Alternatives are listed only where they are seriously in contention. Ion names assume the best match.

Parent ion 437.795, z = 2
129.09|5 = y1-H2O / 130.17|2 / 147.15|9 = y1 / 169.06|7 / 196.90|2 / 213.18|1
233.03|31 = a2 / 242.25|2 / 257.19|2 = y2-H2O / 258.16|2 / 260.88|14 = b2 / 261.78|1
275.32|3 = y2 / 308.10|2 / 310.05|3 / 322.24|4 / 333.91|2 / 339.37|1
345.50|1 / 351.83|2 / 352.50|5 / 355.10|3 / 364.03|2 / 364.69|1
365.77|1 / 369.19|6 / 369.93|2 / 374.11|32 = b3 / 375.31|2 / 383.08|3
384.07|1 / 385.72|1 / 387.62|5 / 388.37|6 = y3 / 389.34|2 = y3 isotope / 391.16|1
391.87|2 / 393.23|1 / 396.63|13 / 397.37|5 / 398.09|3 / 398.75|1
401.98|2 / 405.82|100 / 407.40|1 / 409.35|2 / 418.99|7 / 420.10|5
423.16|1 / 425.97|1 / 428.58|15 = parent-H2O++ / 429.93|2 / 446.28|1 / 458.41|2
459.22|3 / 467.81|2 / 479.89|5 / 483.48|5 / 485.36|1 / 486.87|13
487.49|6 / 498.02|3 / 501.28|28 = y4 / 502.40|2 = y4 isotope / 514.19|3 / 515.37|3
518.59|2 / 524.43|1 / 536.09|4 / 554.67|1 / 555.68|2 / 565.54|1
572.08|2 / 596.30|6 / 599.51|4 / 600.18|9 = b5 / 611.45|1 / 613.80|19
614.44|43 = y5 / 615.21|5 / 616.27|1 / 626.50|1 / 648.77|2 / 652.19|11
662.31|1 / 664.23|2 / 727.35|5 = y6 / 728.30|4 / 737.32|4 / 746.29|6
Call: M(+15.99)IIILKK (high)
PTMs: oxidation on M1
Elemental formula: C41H79N9O9S
Calculated mass: 873.5721 Da
Intensity explained: 38%
Protein match: 3-deoxy-D-arabinoheptulosonate-7-phosphate synthase (C8U37_10596, A0A2T5IN00)
Taxon: Trichococcus patagoniensis

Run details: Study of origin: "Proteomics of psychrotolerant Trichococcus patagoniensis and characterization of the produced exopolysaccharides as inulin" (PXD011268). In terms of species, the sample is from Trichococcus patagoniensis. The sample: strain: DSM 18806T; material: cells; treatment: growth at 0 °C; extract: French press lysate, in-gel tryptic digest; fraction: gel slice c. Enzymatic digestion was performed using trypsin. These are CID spectra acquired on LTQ Orbitrap. Fragment tolerance: 0.5 m/z.